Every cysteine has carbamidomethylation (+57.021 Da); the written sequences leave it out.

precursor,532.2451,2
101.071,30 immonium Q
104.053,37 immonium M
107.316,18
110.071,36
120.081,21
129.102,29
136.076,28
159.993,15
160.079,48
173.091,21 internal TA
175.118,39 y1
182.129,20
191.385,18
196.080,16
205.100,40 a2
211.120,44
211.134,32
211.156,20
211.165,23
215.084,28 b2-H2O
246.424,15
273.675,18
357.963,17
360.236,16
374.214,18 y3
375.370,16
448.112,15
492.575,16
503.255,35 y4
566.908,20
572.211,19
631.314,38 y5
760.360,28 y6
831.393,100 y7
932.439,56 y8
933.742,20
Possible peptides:
1) MTAEQEAQR (confidence 99%)
Modified residues: none | Elemental formula: C41H70N14O17S | Calculated monoisotopic mass: 1062.4764 Da | Share of listed intensity explained: 47% | Bonds covered: 7 of 8 | Observed mass: 1062.476 Da | Residues the ladder does not order: A7-Q8

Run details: The material is from Actinia fragacea. The protein sample was treated with trypsin for digestion. Mass spectrometer: Q Exactive HF.